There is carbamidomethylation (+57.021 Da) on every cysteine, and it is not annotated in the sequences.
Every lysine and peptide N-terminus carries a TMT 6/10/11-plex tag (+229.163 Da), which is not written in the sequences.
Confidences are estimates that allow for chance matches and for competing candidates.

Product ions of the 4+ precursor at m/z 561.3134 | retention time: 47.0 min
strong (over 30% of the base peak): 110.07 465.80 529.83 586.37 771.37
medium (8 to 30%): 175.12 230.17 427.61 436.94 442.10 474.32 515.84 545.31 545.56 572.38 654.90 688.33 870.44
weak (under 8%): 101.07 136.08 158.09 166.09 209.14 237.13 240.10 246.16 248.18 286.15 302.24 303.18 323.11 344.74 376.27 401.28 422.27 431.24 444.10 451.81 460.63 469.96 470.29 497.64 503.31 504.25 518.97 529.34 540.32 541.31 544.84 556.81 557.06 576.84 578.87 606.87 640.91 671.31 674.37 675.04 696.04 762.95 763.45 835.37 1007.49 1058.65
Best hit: TKLEQLHVM(ox)QEQQR
Match confidence: very strong
Other candidates: nothing close
Mods: oxidation on M9
Formula: C90[13C]8H166N26[15N]2O29S
Calculated monoisotopic mass: 2241.2305 Da
Backbone bonds with an ion: 11 of 13
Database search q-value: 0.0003
Species: Mus musculus
Measured neutral mass: 2241.224 Da
Order taken from the database: T1-K2, Q10-E11
Annotated peaks: [(101.07, "imm Q"), (110.07, "imm H"), (158.09, "y1-NH3"), (175.12, "y1"), (209.14, "int(HV-CO)"), (230.17, "whole tag"), (237.13, "int(HV)"), (286.15, "y2-NH3"), (303.18, "y2"), (344.74, "b2²⁺"), (401.28, "b3²⁺"), (431.24, "y3"), (436.94, "b7³⁺"), (465.80, "b4²⁺"), (469.96, "b8³⁺"), (470.29, "b8³⁺ M+1"), (518.97, "b9³⁺"), (529.83, "b5²⁺"), (545.31, "p-CH4SO⁴⁺"), (545.56, "p-CH4SO⁴⁺ M+1"), (556.81, "p-H2O⁴⁺"), (557.06, "p-NH3⁴⁺"), (586.37, "b6²⁺"), (654.90, "b7²⁺"), (671.31, "y5-NH3"), (688.33, "y5"), (771.37, "y6-CH4SO"), (835.37, "y6"), (870.44, "y7-CH4SO"), (1007.49, "y8-CH4SO"), (1058.65, "b5")]

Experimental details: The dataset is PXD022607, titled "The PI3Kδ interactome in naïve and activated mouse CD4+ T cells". Organism(s): Mus musculus. Sample conditions: material: CD4+ T cell blasts; extract: streptavidin affinity purification; mixed: p110δ-AviTag vs control pull-down, unstimulated vs TCR-stimulated. Proteins were subjected to digestion with trypsin. Mass spectrometer: Q Exactive Plus. Fragmentation method: HCD.